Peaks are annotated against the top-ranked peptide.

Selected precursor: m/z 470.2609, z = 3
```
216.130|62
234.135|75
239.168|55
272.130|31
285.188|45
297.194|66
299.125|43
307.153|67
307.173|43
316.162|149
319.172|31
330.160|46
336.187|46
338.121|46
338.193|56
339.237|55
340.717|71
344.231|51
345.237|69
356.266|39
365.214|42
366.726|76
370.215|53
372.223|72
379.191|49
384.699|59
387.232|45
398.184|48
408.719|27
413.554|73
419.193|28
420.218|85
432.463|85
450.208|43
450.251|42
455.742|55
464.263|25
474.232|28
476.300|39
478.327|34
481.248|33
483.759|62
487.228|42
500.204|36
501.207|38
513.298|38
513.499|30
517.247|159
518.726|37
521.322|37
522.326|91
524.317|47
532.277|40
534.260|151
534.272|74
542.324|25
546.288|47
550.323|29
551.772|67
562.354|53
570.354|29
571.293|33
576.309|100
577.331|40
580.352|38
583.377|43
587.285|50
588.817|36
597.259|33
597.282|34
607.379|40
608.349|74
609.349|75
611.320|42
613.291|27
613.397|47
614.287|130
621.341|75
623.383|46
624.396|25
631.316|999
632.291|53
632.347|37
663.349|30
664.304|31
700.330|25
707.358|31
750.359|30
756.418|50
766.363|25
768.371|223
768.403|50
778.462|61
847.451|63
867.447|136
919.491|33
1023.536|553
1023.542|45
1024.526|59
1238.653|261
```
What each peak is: y3 +GSR (319.172); y4 +T (420.218); y5 +N (534.260); y6 +P (631.316); y6 2+ (316.162); y7 +H (768.371); y8 +V (867.447); y9 2+ +V (483.759); y10 +G (1023.536); y11 2+ +K (576.309); y12 +S (1238.653); b6 (542.324); b8 +VH (778.462); y5-NH3 (517.247); y6-NH3 (614.287); y6-H2O 2+ (307.153); y7-H2O (750.359); y12-NH3 2+ (611.320); b6-H2O (524.317); b7-H2O (623.383); prec-H2O 3+ (464.263); internal VSKG (372.223); internal HPNT (450.208)
Match: AVSKGVVHPNTGSR
Conf.: 99%
PTMs: none
Cleavages seen: 10 of 13
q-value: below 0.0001
Source protein: Small ribosomal subunit protein bS20 (rpsT, B8GWW4)
Organism: Caulobacter vibrioides
Order not fixed by the main ion series: A1-V2, G12-R14

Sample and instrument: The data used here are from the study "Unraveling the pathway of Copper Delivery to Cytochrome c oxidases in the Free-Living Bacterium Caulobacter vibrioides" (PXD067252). Sampled organism(s): Caulobacter vibrioides NA1000. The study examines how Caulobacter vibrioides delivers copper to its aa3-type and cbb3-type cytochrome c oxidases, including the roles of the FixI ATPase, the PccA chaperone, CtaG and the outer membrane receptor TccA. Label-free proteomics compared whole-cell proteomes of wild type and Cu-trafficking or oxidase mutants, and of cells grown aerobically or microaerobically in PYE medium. The digesting enzyme was trypsin. Instrument of acquisition: timsTOF Pro.